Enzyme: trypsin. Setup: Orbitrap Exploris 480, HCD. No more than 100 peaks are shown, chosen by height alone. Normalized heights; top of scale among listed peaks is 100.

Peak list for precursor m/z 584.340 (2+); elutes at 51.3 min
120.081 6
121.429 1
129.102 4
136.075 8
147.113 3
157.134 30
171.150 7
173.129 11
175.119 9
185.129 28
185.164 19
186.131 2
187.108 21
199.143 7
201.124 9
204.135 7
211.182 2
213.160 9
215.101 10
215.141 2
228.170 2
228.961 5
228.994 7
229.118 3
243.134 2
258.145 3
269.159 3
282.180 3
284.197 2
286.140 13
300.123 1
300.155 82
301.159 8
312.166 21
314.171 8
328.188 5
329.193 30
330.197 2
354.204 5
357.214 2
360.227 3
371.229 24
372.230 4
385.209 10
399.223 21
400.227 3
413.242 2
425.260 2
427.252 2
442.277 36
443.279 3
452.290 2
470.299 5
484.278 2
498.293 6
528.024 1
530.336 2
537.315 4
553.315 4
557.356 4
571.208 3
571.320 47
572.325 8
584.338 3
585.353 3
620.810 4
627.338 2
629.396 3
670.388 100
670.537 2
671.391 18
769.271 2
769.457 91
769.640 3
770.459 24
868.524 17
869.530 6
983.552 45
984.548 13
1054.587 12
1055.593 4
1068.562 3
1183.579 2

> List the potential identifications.
IADVVVEIPGR
Conf.: near certain

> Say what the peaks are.
157.134  a2
171.150  internal VV-CO
175.119  y1
185.129  b2
186.131  b2 isotope
187.108  internal DV-CO
199.143  internal VV
201.124  internal VE-CO
215.101  internal DV
215.141  internal EI-CO
229.118  internal VE
243.134  internal EI
286.140  internal ADV
300.155  b3
301.159  b3 isotope
312.166  y3-NH3
314.171  internal DVV
328.188  internal VVE
329.193  y3
330.197  y3 isotope
371.229  a4
372.230  a4 isotope
385.209  internal ADVV
399.223  b4
400.227  b4 isotope
413.242  internal DVVV
427.252  internal VVVE
442.277  y4
443.279  y4 isotope
470.299  a5
498.293  b5
553.315  y5-H2O
571.320  y5
572.325  y5 isotope
584.338  precursor++
670.388  y6
671.391  y6 isotope
769.457  y7
770.459  y7 isotope
868.524  y8
869.530  y8 isotope
983.552  y9
984.548  y9 isotope
1054.587  y10
1055.593  y10 isotope

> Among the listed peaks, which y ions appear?
y1, y3, y4, y5, y6, y7, y8, y9 and y10.